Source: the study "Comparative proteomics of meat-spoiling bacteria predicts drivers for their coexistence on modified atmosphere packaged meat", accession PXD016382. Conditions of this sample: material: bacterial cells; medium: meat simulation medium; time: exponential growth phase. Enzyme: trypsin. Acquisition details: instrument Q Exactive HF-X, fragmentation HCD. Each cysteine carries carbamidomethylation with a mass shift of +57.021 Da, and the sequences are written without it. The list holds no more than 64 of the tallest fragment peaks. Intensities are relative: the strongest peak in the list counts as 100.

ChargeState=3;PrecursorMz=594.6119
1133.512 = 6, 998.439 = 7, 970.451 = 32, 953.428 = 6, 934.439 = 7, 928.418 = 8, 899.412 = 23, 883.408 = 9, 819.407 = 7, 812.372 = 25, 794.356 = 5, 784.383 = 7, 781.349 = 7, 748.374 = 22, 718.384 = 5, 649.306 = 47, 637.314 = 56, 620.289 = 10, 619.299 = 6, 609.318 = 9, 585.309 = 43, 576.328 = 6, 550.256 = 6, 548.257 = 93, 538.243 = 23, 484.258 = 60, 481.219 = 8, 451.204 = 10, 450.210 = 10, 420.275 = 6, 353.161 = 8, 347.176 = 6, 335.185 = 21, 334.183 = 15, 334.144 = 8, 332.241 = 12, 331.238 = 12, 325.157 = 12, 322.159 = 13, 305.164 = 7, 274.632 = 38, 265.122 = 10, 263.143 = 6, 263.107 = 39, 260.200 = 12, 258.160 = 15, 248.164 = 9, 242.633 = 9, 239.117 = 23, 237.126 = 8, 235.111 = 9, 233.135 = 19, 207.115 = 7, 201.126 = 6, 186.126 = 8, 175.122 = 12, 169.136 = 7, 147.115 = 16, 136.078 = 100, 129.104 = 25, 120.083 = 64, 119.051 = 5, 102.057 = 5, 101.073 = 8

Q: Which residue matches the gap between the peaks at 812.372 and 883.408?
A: They sit 71.036 apart, and that matches alanine (A) (residue mass 71.037).

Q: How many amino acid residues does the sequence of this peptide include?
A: A total of 15 residues.

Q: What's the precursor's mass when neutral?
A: In daltons, 1780.814, from (m/z − 1.00728) × 3.

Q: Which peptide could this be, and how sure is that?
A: THNQGVFDAYTPEM[Oxidation]R
Confidence: confident, 99%

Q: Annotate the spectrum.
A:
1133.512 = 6 b10, 998.439 = 7 y8, 970.451 = 32 b9, 953.428 = 6 b9-NH3, 934.439 = 7 y8-CH4SO, 928.418 = 8 ?, 899.412 = 23 b8, 883.408 = 9 y7, 819.407 = 7 y7-CH4SO, 812.372 = 25 y6, 794.356 = 5 y6-H2O, 784.383 = 7 b7, 781.349 = 7 ?, 748.374 = 22 y6-CH4SO, 718.384 = 5 ?, 649.306 = 47 y5, 637.314 = 56 b6, 620.289 = 10 b6-NH3, 619.299 = 6 b6-H2O, 609.318 = 9 a6, 585.309 = 43 y5-CH4SO, 576.328 = 6 ?, 550.256 = 6 ?, 548.257 = 93 y4, 538.243 = 23 b5, 484.258 = 60 y4-CH4SO, 481.219 = 8 b4, 451.204 = 10 y3, 450.210 = 10 b8++, 420.275 = 6 ?, 353.161 = 8 b3, 347.176 = 6 ?, 335.185 = 21 ?, 334.183 = 15 ?, 334.144 = 8 internal-FDA, 332.241 = 12 ?, 331.238 = 12 ?, 325.157 = 12 y5++, 322.159 = 13 y2, 305.164 = 7 ?, 274.632 = 38 y4++, 265.122 = 10 internal-YT, 263.143 = 6 ?, 263.107 = 39 internal-FD, 260.200 = 12 ?, 258.160 = 15 y2-CH4SO, 248.164 = 9 ?, 242.633 = 9 y4-CH4SO++, 239.117 = 23 b2, 237.126 = 8 internal-YT-CO, 235.111 = 9 internal-AY, 233.135 = 19 ?, 207.115 = 7 internal-AY-CO, 201.126 = 6 ?, 186.126 = 8 ?, 175.122 = 12 y1, 169.136 = 7 ?, 147.115 = 16 ?, 136.078 = 100 immonium Y, 129.104 = 25 ?, 120.083 = 64 immonium F, 119.051 = 5 ?, 102.057 = 5 immonium E, 101.073 = 8 immonium Q

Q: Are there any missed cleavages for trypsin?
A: None were missed.

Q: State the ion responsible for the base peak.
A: The peak at m/z 136.078 belongs to immonium Y, i.e. the immonium ion of tyrosine.